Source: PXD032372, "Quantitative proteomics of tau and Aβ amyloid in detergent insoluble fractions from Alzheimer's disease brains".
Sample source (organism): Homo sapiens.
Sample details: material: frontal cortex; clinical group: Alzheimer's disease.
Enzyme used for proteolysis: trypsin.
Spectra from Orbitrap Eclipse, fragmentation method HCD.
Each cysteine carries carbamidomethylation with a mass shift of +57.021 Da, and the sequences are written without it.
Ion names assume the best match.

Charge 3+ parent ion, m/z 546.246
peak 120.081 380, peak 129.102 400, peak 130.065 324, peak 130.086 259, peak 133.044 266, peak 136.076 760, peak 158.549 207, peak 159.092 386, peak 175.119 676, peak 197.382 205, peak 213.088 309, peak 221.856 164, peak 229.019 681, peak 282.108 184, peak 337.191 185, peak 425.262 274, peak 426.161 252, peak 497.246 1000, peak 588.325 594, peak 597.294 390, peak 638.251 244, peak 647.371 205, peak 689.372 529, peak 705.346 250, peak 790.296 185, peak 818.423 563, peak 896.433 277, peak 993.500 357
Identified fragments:
mz,ion
136.076,Y immonium
175.119,y(1)
588.325,y(4)
818.423,y(6)
689.372,y(5)
213.088,internal PD
425.262,y(3)
426.161,b(4)-H2O
Match: QGEEPDYETYLHR
Certainty: firm
PTMs: none
Formula: C71H101N19O26
Matched intensity: 38%
Bonds covered: 5 of 12
From protein: ATP-dependent RNA helicase DDX25 (DDX25, Q9UHL0)
Taxon: Homo sapiens
Residues the ladder does not order: Q1-Y7, L11-H12